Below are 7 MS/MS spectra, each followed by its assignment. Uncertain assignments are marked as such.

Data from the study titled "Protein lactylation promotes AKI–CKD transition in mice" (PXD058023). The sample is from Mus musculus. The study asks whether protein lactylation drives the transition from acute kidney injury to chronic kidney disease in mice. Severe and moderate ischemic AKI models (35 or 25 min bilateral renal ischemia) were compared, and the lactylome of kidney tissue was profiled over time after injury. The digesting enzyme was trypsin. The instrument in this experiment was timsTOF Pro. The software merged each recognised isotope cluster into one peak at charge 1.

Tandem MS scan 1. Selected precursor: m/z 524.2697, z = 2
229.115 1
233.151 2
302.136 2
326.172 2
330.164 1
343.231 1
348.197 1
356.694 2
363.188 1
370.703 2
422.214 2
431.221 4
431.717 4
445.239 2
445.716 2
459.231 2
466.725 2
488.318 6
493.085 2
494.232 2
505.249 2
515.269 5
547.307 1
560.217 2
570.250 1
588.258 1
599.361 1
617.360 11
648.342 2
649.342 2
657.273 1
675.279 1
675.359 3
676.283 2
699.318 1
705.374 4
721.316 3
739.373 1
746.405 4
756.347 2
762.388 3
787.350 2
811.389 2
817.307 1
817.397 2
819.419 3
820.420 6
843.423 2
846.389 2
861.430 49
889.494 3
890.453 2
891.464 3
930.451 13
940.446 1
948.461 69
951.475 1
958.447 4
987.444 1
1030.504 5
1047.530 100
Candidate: VSDEEK[+86.0368]VR
How sure: 90%
Chemical formula: C43H74N12O18; Mass error: +0.4 ppm; Organism: Mus musculus; Measured neutral mass: 1046.525 Da; Residues whose order the peaks leave open: K6-R8
Annotated peaks:
229.115 1 ?
233.151 2 ?
302.136 2 b(3)
326.172 2 ?
330.164 1 ?
343.231 1 ?
348.197 1 ?
356.694 2 ?
363.188 1 ?
370.703 2 ?
422.214 2 y(6)-H2O^2
431.221 4 y(6)^2
431.717 4 ?
445.239 2 ?
445.716 2 ?
459.231 2 ?
466.725 2 ?
488.318 6 y(3)
493.085 2 ?
494.232 2 ?
505.249 2 ?
515.269 5 precursor-H2O^2
547.307 1 ?
560.217 2 b(5)
570.250 1 ?
588.258 1 ?
599.361 1 ?
617.360 11 y(4)
648.342 2 ?
649.342 2 ?
657.273 1 ?
675.279 1 ?
675.359 3 ?
676.283 2 ?
699.318 1 ?
705.374 4 ?
721.316 3 ?
739.373 1 ?
746.405 4 y(5)
756.347 2 b(6)-H2O
762.388 3 ?
787.350 2 ?
811.389 2 ?
817.307 1 ?
817.397 2 ?
819.419 3 ?
820.420 6 ?
843.423 2 y(6)-H2O
846.389 2 ?
861.430 49 y(6)
889.494 3 ?
890.453 2 ?
891.464 3 ?
930.451 13 y(7)-H2O
940.446 1 ?
948.461 69 y(7)
951.475 1 ?
958.447 4 ?
987.444 1 ?
1030.504 5 ?
1047.530 100 precursor

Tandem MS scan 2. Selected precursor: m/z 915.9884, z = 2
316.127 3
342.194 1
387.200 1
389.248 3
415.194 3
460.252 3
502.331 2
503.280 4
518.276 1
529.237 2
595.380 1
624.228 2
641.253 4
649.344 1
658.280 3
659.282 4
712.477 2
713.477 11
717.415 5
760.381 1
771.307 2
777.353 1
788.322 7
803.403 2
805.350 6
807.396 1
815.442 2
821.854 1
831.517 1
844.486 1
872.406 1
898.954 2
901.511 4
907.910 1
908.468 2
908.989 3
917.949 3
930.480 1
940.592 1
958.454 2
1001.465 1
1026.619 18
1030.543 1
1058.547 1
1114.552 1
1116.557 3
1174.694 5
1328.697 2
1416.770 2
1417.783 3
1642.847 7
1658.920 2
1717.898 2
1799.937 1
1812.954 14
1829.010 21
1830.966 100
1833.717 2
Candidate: SNNVNEFPVLK[+86.0368]ADGIK
How sure: 85%
Chemical formula: C81H131N21O27; Mass error: +5.4 ppm; Organism: Mus musculus; Measured neutral mass: 1829.962 Da; Residues whose order the peaks leave open: S1-N2, P8-V9, A12-K16
Annotated peaks:
316.127 3 b(3)
342.194 1 ?
387.200 1 a(4)
389.248 3 ?
415.194 3 b(4)
460.252 3 ?
502.331 2 ?
503.280 4 y(5)
518.276 1 ?
529.237 2 b(5)
595.380 1 PVLK[+86.0368]A internal
624.228 2 ?
641.253 4 b(6)-NH3
649.344 1 ?
658.280 3 b(6)
659.282 4 ?
712.477 2 ?
713.477 11 ?
717.415 5 y(6)
760.381 1 ?
771.307 2 ?
777.353 1 a(7)
788.322 7 b(7)-NH3
803.403 2 ?
805.350 6 b(7)
807.396 1 ?
815.442 2 y(14)^2
821.854 1 ?
831.517 1 ?
844.486 1 ?
872.406 1 ?
898.954 2 ?
901.511 4 ?
907.910 1 ?
908.468 2 ?
908.989 3 ?
917.949 3 ?
930.480 1 ?
940.592 1 ?
958.454 2 ?
1001.465 1 b(9)
1026.619 18 y(9)
1030.543 1 ?
1058.547 1 ?
1114.552 1 b(10)
1116.557 3 ?
1174.694 5 ?
1328.697 2 b(11)
1416.770 2 y(12)
1417.783 3 ?
1642.847 7 ?
1658.920 2 ?
1717.898 2 ?
1799.937 1 ?
1812.954 14 ?
1829.010 21 ?
1830.966 100 precursor
1833.717 2 ?

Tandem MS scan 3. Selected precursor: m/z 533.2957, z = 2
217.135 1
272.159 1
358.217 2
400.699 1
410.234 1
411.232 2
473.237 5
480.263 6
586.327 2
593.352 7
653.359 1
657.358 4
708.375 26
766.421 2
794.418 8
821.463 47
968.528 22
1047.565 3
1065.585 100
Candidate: PFLDLAHPR
How sure: 99%
Chemical formula: C50H76N14O12; Mass error: +0.1 ppm; Organism: Mus musculus; Measured neutral mass: 1064.577 Da; Residues whose order the peaks leave open: P8-R9
Annotated peaks:
217.135 1 a(2)
272.159 1 ?
358.217 2 b(3)
400.699 1 ?
410.234 1 ?
411.232 2 y(7)^2
473.237 5 b(4)
480.263 6 y(4)
586.327 2 b(5)
593.352 7 y(5)
653.359 1 ?
657.358 4 b(6)
708.375 26 y(6)
766.421 2 a(7)
794.418 8 b(7)
821.463 47 y(7)
968.528 22 y(8)
1047.565 3 ?
1065.585 100 precursor

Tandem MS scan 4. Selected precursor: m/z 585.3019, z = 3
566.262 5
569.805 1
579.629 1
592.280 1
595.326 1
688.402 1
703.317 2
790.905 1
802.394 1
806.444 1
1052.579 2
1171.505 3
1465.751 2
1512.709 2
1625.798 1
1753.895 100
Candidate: K[+86.0368]LKDYAFVHFEDR
How sure: 20%
Alternative assignments: KLK[+86.0368]DYAFVHFEDR, probability 15%
Measured neutral mass: 1752.884 Da
Annotated peaks (top candidate):
566.262 5 y(4)
569.805 1 ?
579.629 1 precursor-NH3^3
592.280 1 y(9)^2
595.326 1 ?
688.402 1 ?
703.317 2 y(5)
790.905 1 ?
802.394 1 y(6)
806.444 1 ?
1052.579 2 ?
1171.505 3 ?
1465.751 2 ?
1512.709 2 ?
1625.798 1 ?
1753.895 100 precursor

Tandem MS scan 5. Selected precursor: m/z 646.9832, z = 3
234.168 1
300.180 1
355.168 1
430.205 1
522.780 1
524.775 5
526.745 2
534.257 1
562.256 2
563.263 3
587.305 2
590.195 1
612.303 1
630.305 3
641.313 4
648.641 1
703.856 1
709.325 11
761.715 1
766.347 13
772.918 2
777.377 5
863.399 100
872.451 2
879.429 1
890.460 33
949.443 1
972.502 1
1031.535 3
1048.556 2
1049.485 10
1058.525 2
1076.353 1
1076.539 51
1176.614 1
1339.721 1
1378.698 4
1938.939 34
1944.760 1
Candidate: DKDGK[+86.0368]FLWPGFGENSR
How sure: 30%
Alternative assignments: DK[+86.0368]DGKFLWPGFGENSR, probability 10%
Measured neutral mass: 1937.928 Da
Annotated peaks (top candidate):
234.168 1 ?
300.180 1 ?
355.168 1 y(6)^2
430.205 1 ?
522.780 1 ?
524.775 5 ?
526.745 2 ?
534.257 1 DGK[+86.0368]F internal
562.256 2 y(5)
563.263 3 ?
587.305 2 b(9)^2
590.195 1 ?
612.303 1 b(5)-H2O
630.305 3 b(5)
641.313 4 precursor-NH3^3
648.641 1 ?
703.856 1 ?
709.325 11 y(6)
761.715 1 ?
766.347 13 y(7)
772.918 2 ?
777.377 5 b(6)
863.399 100 y(8)
872.451 2 b(7)-H2O
879.429 1 ?
890.460 33 b(7)
949.443 1 ?
972.502 1 ?
1031.535 3 ?
1048.556 2 ?
1049.485 10 y(9)
1058.525 2 b(8)-H2O
1076.353 1 ?
1076.539 51 b(8)
1176.614 1 ?
1339.721 1 ?
1378.698 4 ?
1938.939 34 precursor
1944.760 1 ?

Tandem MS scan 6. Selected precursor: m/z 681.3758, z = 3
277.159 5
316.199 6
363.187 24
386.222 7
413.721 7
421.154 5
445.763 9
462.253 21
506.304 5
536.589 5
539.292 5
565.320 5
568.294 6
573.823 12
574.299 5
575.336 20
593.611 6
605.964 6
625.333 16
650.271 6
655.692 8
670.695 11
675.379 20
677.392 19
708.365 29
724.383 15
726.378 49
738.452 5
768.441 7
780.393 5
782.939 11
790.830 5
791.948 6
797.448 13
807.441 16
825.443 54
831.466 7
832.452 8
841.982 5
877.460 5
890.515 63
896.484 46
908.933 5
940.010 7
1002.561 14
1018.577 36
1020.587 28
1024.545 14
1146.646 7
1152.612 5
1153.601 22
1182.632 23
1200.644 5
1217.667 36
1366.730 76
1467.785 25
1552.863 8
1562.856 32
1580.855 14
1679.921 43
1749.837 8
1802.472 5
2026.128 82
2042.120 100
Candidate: RLPEETVAQQK[+86.0368]TLVSEK
How sure: 90%
Chemical formula: C88H152N24O31; Mass error: +0.0 ppm; Organism: Mus musculus; Measured neutral mass: 2041.106 Da; Residues whose order the peaks leave open: R1-E5, S15-K17
Annotated peaks:
277.159 5 ?
316.199 6 ?
363.187 24 y(3)
386.222 7 ?
413.721 7 ?
421.154 5 ?
445.763 9 y(7)^2
462.253 21 y(4)
506.304 5 ?
536.589 5 ?
539.292 5 ?
565.320 5 ?
568.294 6 b(10)-NH3^2
573.823 12 y(9)^2
574.299 5 ?
575.336 20 y(5)
593.611 6 ?
605.964 6 ?
625.333 16 b(5)
650.271 6 ?
655.692 8 ?
670.695 11 ?
675.379 20 precursor-H2O^3
677.392 19 ?
708.365 29 b(6)-H2O
724.383 15 ?
726.378 49 b(6)
738.452 5 ?
768.441 7 ?
780.393 5 ?
782.939 11 ?
790.830 5 ?
791.948 6 ?
797.448 13 a(7)
807.441 16 b(7)-H2O
825.443 54 b(7)
831.466 7 b(14)-H2O^2
832.452 8 ?
841.982 5 ?
877.460 5 ?
890.515 63 y(7)
896.484 46 b(8)
908.933 5 ?
940.010 7 b(16)-NH3^2
1002.561 14 ?
1018.577 36 y(8)
1020.587 28 ?
1024.545 14 b(9)
1146.646 7 y(9)
1152.612 5 b(10)
1153.601 22 ?
1182.632 23 ?
1200.644 5 y(10)-NH3
1217.667 36 y(10)
1366.730 76 b(11)
1467.785 25 b(12)
1552.863 8 a(13)
1562.856 32 b(13)-H2O
1580.855 14 b(13)
1679.921 43 b(14)
1749.837 8 ?
1802.472 5 ?
2026.128 82 ?
2042.120 100 precursor

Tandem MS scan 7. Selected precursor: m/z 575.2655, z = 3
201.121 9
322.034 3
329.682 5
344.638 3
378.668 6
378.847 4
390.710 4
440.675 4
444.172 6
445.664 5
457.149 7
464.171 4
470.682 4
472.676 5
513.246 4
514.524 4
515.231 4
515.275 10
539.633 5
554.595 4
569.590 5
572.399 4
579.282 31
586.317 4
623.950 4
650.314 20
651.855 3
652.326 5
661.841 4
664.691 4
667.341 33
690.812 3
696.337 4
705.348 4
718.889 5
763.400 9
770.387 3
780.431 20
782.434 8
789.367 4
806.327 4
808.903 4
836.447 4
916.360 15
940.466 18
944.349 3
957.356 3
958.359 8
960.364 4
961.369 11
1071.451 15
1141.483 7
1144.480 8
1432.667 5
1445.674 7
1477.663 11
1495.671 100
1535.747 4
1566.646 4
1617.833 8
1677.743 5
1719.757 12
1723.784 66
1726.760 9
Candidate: DIDGHM[+15.9949]VC[+57.0215]LDK[+86.0368]YR
How sure: 25%
Measured neutral mass: 1722.775 Da
Annotated peaks:
201.121 9 a(2)
322.034 3 ?
329.682 5 ?
344.638 3 ?
378.668 6 ?
378.847 4 ?
390.710 4 y(5)^2
440.675 4 ?
444.172 6 ?
445.664 5 ?
457.149 7 DGHM[+15.9949] internal
464.171 4 ?
470.682 4 ?
472.676 5 b(8)^2
513.246 4 ?
514.524 4 ?
515.231 4 ?
515.275 10 ?
539.633 5 ?
554.595 4 ?
569.590 5 precursor-NH3^3
572.399 4 ?
579.282 31 ?
586.317 4 ?
623.950 4 ?
650.314 20 y(4)-NH3
651.855 3 ?
652.326 5 ?
661.841 4 ?
664.691 4 ?
667.341 33 y(4)
690.812 3 y(10)^2
696.337 4 ?
705.348 4 ?
718.889 5 ?
763.400 9 y(5)-NH3
770.387 3 ?
780.431 20 y(5)
782.434 8 ?
789.367 4 ?
806.327 4 ?
808.903 4 ?
836.447 4 ?
916.360 15 a(8)
940.466 18 y(6)
944.349 3 b(8)
957.356 3 ?
958.359 8 ?
960.364 4 ?
961.369 11 ?
1071.451 15 ?
1141.483 7 ?
1144.480 8 ?
1432.667 5 ?
1445.674 7 ?
1477.663 11 y(11)-H2O
1495.671 100 y(11)
1535.747 4 ?
1566.646 4 ?
1617.833 8 ?
1677.743 5 ?
1719.757 12 ?
1723.784 66 ?
1726.760 9 ?